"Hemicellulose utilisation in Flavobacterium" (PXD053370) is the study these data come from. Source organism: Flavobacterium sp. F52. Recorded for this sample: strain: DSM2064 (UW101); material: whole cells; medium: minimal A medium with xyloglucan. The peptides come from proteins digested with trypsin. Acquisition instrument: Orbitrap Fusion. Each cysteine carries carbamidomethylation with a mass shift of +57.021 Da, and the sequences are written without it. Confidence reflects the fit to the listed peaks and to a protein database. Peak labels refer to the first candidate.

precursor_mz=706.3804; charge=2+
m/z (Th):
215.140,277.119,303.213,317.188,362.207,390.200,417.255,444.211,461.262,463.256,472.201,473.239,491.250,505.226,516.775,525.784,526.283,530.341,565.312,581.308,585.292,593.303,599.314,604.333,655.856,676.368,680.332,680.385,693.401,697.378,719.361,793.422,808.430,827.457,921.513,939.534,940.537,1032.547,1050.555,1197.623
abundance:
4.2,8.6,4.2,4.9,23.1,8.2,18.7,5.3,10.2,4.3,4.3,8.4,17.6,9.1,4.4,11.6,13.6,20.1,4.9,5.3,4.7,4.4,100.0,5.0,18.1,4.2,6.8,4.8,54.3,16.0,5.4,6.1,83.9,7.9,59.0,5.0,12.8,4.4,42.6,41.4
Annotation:
ion	m/z
y2	303.213
y3	417.255
y4	530.341
y5	693.401
y6	808.430
y7	921.513
y7^2	461.262
y8	1050.555
y8^2	525.784
y9	1197.623
y9^2	599.314
y10^2	655.856
b2	215.140
b3	362.207
b4	491.250
b5	604.333
b6	719.361
y5-NH3	676.368
y8-H2O	1032.547
y8-H2O^2	516.775
b4-H2O	473.239
a4	463.256
precursor-H2O^2	697.378
FE internal	277.119
LFE internal	390.200
FELD internal	505.226
y8^2+i	526.283
Ranking:
  TLFELDYLNRK 0.99
Modified residues: none
Molecular formula: C65H102N16O19
Calculated mass: 1410.7507 Da
Backbone bonds with an ion: 9 of 10
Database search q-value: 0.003
Precursor neutral mass: 1410.746 Da
Termini: one end was not made by the enzyme
Order taken from the database: R10-K11